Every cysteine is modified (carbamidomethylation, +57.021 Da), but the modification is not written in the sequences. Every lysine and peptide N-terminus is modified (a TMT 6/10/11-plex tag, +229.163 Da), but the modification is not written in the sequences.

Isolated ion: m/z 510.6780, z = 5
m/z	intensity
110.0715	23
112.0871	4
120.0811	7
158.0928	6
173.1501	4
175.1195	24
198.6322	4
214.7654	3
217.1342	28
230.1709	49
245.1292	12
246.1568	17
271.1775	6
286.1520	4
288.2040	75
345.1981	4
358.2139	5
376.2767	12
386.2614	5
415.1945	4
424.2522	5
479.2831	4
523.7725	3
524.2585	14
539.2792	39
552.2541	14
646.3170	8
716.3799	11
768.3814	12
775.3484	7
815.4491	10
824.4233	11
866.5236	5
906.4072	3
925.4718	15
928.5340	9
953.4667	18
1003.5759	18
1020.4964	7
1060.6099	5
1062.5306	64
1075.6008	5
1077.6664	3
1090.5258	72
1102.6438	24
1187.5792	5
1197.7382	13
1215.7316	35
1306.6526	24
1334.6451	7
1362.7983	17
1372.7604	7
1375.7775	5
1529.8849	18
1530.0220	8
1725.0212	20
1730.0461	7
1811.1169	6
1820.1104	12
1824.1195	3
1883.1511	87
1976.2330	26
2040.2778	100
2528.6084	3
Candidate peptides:
- GHDEREHPFLVKGGEDLR | 99%
Mods: only the fixed ones; Formula: C106[13C]8H179N31[15N]2O33; Explained intensity: 54%; Cleavages seen: 13 of 17; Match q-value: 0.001; From protein: DNA-dependent protein kinase catalytic subunit (PRKDC, P78527); Species: Homo sapiens; Measured neutral mass: 2548.354 Da
Peak identities: 110.0715 H immonium; 112.0871 R-NH3 immonium; 120.0811 F immonium; 158.0928 y1-NH3; 175.1195 y1; 230.1709 cleaved tag; 271.1775 y2-NH3; 288.2040 y2; 358.2139 internal-PFL; 415.1945 internal-ERE; 424.2522 b2; 539.2792 b3; 552.2541 internal-EREH; 646.3170 y6; 716.3799 b15 3+; 824.4233 b5; 925.4718 a6; 953.4667 b6; 1003.5759 y7; 1062.5306 a7; 1090.5258 b7; 1102.6438 y8; 1187.5792 b8; 1215.7316 y9; 1306.6526 a9; 1334.6451 b9; 1362.7983 y10

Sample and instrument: Sample source (organism): Homo sapiens. Conditions of this sample: strain: iPSC line with NKX2-1 GFP and SFTPC tdTomato reporters; material: iPSC-derived alveolar epithelial type 2 cells; genotype: doxycycline-inducible KRAS G12D in AAVS1; extract: whole proteome; tmt mix: doxycycline vs vehicle. Protease: trypsin. MS used: Q Exactive HF-X. Where isotope peaks gave a fragment's charge, it was converted to its singly charged m/z.